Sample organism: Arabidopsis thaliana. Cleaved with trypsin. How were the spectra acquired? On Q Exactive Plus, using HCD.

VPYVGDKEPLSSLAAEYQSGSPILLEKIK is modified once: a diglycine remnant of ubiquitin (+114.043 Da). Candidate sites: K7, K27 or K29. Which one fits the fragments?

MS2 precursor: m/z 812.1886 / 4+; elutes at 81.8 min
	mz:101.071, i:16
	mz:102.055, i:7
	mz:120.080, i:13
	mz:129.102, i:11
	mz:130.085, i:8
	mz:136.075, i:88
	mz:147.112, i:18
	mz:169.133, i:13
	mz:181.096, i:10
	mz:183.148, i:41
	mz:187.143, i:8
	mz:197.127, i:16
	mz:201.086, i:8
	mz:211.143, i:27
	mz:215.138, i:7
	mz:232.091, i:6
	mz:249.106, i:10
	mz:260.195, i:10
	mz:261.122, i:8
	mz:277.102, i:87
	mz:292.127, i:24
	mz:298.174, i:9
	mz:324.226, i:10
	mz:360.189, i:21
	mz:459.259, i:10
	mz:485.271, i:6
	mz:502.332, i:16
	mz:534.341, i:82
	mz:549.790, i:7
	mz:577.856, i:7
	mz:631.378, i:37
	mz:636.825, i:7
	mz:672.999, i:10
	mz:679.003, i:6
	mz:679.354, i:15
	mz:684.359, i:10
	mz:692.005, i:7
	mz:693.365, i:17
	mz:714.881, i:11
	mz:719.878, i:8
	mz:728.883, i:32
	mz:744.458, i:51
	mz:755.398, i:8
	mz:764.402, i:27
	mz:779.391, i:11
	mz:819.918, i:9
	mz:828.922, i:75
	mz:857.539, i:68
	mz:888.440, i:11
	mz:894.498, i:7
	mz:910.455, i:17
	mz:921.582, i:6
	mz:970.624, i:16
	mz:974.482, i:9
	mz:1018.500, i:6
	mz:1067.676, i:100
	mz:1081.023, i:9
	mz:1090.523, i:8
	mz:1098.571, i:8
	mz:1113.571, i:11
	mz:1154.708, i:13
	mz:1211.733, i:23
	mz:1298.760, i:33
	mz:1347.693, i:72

The modification must be on K27, not on K29, to fit y1 at 147.112 and y2 at 260.195. Localization to K27 is in line with y8²⁺ at 534.341, b16²⁺ at 828.922 and y8 at 1067.676; localization to K7 is not. The modified residue is K27: VPYVGDKEPLSSLAAEYQSGSPILLEK[+114.0429]IK.

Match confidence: confident, 99%
Annotation: immonium Q at 101.071, immonium E at 102.055, y1-H2O at 129.102, y1-NH3 at 130.085, immonium Y at 136.075, y1 at 147.112, a2 at 169.133, internal PL-CO at 183.148, b2 at 197.127, internal AE at 201.086, internal PL at 211.143, internal SGS at 232.091, y2 at 260.195, internal PY at 261.122, internal YQ at 292.127, internal PLS at 298.174, internal PIL at 324.226, b3 at 360.189, b4 at 459.259, internal LEK[+114.0429] at 485.271, y3 at 502.332, y8²⁺ at 534.341, b10²⁺ at 549.790, y9²⁺ at 577.856, y4 at 631.378, b12²⁺ at 636.825, b13-H2O²⁺ at 684.359, b13²⁺ at 693.365, b14-H2O²⁺ at 719.878, b14²⁺ at 728.883, y5 at 744.458, b15-H2O²⁺ at 755.398, b15²⁺ at 764.402, b16-H2O²⁺ at 819.918, b16²⁺ at 828.922, y6 at 857.539, b8 at 888.440, b17²⁺ at 910.455, y7 at 970.624, b18²⁺ at 974.482, y8 at 1067.676, b21-H2O²⁺ at 1081.023, b10 at 1098.571, y9 at 1154.708, y10 at 1211.733, y11 at 1298.760